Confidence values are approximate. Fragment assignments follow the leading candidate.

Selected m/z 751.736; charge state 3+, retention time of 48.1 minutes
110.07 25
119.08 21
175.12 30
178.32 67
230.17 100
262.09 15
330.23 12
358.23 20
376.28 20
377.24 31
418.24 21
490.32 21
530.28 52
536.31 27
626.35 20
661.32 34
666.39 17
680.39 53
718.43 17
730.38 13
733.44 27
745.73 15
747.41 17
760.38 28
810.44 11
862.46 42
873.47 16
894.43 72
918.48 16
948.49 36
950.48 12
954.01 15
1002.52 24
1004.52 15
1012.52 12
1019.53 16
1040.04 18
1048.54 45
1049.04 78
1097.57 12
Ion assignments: {"y1": 175.12, "intact tag": 230.17, "a1": 330.23, "b1": 358.23, "y4": 418.24, "b3": 530.28, "y9^2": 626.35, "b4": 661.32, "b8^2": 680.39, "precursor-H2O^3": 745.73, "y11^2": 747.41, "b5": 760.38, "b10^2": 810.44, "y13^2": 862.46, "b6": 873.47, "y8": 894.43, "b12^2": 918.48, "y15^2": 948.49, "b13^2": 954.01, "b7": 1002.52, "b14^2": 1004.52, "b15^2": 1040.04}
Plausible peptides:
1. (tmt)-QGDMVLEK(tmt)PYSEATAR (confident)
Mods: a TMT 6/10/11-plex tag on the N-terminus and a TMT 6/10/11-plex tag on K8; Molecular formula: C92[13C]8H163N23[15N]2O31S; Explained intensity: 58%; Bond coverage: 12 of 15; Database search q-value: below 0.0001; Source protein: Mitochondrial inner membrane m-AAA protease component AFG3L2 (AFG3L2, Q9Y4W6); Residues: 680-695; Residues whose order the peaks leave open: G2-D3, P9-Y10, S11-E12

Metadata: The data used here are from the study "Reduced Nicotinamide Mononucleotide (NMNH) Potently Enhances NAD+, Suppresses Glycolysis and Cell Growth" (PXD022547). Organism: Homo sapiens. Conditions of this sample: material: cultured cells. Digestion enzyme: trypsin. Instrument used: Orbitrap Fusion Lumos. Fragmentation used: HCD.